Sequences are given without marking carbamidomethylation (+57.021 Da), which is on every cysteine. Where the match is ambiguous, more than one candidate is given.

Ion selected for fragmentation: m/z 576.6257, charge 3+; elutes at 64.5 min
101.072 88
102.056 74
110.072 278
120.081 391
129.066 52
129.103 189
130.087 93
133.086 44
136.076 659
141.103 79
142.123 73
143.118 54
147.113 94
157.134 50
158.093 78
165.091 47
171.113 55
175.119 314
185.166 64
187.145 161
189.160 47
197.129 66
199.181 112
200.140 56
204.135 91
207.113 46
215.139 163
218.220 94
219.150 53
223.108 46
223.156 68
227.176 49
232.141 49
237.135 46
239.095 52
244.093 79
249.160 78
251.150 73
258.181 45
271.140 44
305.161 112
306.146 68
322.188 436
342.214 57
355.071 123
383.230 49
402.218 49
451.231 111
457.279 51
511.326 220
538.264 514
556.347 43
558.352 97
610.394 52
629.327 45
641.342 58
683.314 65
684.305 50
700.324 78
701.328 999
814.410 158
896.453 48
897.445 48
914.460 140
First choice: LTK[+114.0429]VDDQIYSEFR
P(correct): 0.99
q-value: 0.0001; Protein: Protein PBDC1 (PBDC1, Q9BVG4); Position in protein: 64-76; Protein's organism: Homo sapiens; Measured neutral mass: 1726.855 Da
Marked peaks:
101.072 88 imm(Q)
102.056 74 imm(E)
110.072 278 unassigned
120.081 391 imm(F)
129.066 52 unassigned
129.103 189 unassigned
130.087 93 unassigned
133.086 44 unassigned
136.076 659 imm(Y)
141.103 79 unassigned
142.123 73 unassigned
143.118 54 unassigned
147.113 94 unassigned
157.134 50 unassigned
158.093 78 y1-NH3
165.091 47 unassigned
171.113 55 unassigned
175.119 314 y1
185.166 64 unassigned
187.145 161 a2
189.160 47 unassigned
197.129 66 b2-H2O
199.181 112 unassigned
200.140 56 unassigned
204.135 91 unassigned
207.113 46 unassigned
215.139 163 b2
218.220 94 unassigned
219.150 53 unassigned
223.108 46 unassigned
223.156 68 unassigned
227.176 49 unassigned
232.141 49 unassigned
237.135 46 unassigned
239.095 52 unassigned
244.093 79 int DQ
249.160 78 unassigned
251.150 73 unassigned
258.181 45 unassigned
271.140 44 unassigned
305.161 112 y2-NH3
306.146 68 unassigned
322.188 436 y2
342.214 57 int K[+114.0429]V
355.071 123 unassigned
383.230 49 unassigned
402.218 49 unassigned
451.231 111 y3
457.279 51 b3
511.326 220 unassigned
538.264 514 y4
556.347 43 b4
558.352 97 unassigned
610.394 52 unassigned
629.327 45 unassigned
641.342 58 unassigned
683.314 65 y5-H2O
684.305 50 y5-NH3
700.324 78 unassigned
701.328 999 y5
814.410 158 y6
896.453 48 b7-H2O
897.445 48 unassigned
914.460 140 b7

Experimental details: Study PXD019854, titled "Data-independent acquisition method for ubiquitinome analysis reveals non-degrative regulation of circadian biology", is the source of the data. The analysed material came from Homo sapiens. Sample conditions: strain: U2OS; material: cells; treatment: MG132 (proteasome inhibitor); dose: 10 µM; time: 4 h; medium: DMEM with 10% fetal bovine serum; extract: diGly (K-ε-GG) antibody enrichment; fraction: pool P1. Digestion enzyme: trypsin. The instrument in this experiment was Q Exactive; ions were fragmented by HCD.